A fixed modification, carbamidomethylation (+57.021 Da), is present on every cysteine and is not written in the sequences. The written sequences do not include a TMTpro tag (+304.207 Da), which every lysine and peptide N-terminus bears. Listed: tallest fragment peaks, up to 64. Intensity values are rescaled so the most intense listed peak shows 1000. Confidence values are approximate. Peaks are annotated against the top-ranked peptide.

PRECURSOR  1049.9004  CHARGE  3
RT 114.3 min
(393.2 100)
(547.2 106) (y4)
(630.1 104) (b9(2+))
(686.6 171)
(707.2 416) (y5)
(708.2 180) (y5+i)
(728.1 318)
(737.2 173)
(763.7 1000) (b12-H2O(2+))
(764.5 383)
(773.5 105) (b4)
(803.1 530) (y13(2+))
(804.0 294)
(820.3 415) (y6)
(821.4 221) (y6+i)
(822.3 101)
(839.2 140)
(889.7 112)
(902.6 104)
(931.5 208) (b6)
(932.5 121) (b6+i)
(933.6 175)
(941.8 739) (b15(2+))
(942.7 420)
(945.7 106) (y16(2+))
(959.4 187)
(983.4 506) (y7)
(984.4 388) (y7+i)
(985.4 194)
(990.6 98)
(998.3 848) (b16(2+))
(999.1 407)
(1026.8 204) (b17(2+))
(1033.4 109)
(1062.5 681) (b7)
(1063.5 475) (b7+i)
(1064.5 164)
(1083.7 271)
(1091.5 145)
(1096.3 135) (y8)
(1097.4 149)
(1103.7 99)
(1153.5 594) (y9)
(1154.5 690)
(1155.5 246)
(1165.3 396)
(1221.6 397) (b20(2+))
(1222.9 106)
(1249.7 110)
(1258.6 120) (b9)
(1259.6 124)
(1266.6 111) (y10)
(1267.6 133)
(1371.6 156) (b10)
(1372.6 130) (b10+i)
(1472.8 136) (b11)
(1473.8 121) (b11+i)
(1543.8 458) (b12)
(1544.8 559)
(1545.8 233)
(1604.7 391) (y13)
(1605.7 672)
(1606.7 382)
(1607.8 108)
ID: QLNLSAMPVLTAPQLIGLYICEENR (very strong, 99%)
Modifications: only the fixed ones
Chemical formula: C133[13C]7H232N34[15N]2O41S2
Calculated monoisotopic mass: 3146.6793 Da
Error: +0.0 ppm
Share of listed intensity explained: 56%
Bonds covered: 14 of 24
From protein: Nuclear pore complex protein Nup133 (NUP133, Q8WUM0)
Order not shown by the fragments: Q1-L4, S5-A6, P8-V9, P13-L15, E22-R25

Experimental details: The sample comes from Homo sapiens. Conditions of this sample: material: retina (macular punch inferior to fovea); mixed in multiplex: post-mortem interval 12 h and 18 h, 7 donors; fraction: high pH fraction 34% acetonitrile. The peptides result from digestion with trypsin. The spectra come from Orbitrap Eclipse, and fragmentation was by CID. Fragments were measured at unit resolution, so match them within 0.5 m/z.